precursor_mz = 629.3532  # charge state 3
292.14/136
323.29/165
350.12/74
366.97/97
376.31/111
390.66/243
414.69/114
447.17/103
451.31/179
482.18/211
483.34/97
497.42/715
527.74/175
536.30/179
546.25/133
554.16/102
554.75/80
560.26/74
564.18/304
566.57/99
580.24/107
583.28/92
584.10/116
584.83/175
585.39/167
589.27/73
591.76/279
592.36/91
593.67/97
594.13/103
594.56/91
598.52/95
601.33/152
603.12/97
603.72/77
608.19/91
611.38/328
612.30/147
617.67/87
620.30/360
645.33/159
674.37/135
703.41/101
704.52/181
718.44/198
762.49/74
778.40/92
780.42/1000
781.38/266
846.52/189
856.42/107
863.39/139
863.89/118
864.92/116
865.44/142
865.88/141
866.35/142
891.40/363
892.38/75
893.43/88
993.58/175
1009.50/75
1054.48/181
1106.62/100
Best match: [TMTpro]-AIGVSNFLPEHLER (confidence 0.99)
Modified residues: a TMTpro tag on the N-terminus; Molecular formula: C79[13C]7H137N21[15N]2O24; Theoretical neutral mass: 1885.0382 Da; Intensity explained: 33%; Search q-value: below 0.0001; Residues the ladder does not order: I2-G3, S5-N6, P9-E13
Labelled peaks:
* 376.31 = b1
* 447.17 = y7++
* 497.42 = b7++
* 536.30 = y4-H2O
* 546.25 = b3
* 554.16 = y4 or b8++
* 645.33 = b4
* 762.49 = y6-H2O
* 780.42 = y6
* 781.38 = y6 M+1
* 846.52 = b6
* 856.42 = b13++
* 893.43 = y7
* 993.58 = b7
* 1106.62 = b8

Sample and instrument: Source organism: Streptomyces formicae. Experimental condition: material: whole-cell biomass; medium: SFM agar; time: 5 days growth. Protease: trypsin. The mass spectrometer used was Orbitrap Eclipse, with CID as the fragmentation method. MS2 resolution: low (0.5 m/z tolerance).